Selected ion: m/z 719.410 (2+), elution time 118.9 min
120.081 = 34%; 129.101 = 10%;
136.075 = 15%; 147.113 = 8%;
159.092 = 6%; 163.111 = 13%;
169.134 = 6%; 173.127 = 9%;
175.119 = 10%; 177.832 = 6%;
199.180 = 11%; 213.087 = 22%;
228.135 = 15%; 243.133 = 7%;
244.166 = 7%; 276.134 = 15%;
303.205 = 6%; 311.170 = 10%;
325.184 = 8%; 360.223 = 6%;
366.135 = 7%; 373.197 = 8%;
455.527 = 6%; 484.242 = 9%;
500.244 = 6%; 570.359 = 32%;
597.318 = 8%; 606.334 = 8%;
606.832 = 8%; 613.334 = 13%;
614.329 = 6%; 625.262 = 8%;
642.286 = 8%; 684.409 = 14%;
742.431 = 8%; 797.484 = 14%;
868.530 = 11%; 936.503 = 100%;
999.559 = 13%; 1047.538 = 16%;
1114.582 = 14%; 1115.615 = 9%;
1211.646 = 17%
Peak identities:
y1	147.113
y3	360.223
y5	570.359
y6	684.409
y7	797.484
y8	868.530
y9	999.559
y10	1114.582
y11	1211.646
y11 2+	606.334
y1-H2O	129.101
y11-H2O 2+	597.318
a2	199.180
int. LNP	325.184
int. PDMALN	642.286
y11 2+ isotope	606.832
ID: ILPDMALNPINVK
Probability correct: 0.99
Modified residues: none
Elemental formula: C65H112N16O18S
Monoisotopic mass: 1436.8061 Da
Intensity explained: 34%
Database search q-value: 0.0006
Cleavage: one end was not made by the enzyme
Order not fixed by the main ion series: P9-I10, N11-V12

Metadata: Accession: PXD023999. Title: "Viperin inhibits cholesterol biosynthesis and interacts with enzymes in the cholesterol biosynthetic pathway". Source species: Homo sapiens. The sample: strain: HEK293T; material: cells; genotype: 3x-FLAG empty vector; treatment: anti-FLAG pull-down; extract: anti-FLAG immunoprecipitation. Proteolysis: trypsin. Instrument: Orbitrap Fusion, HCD.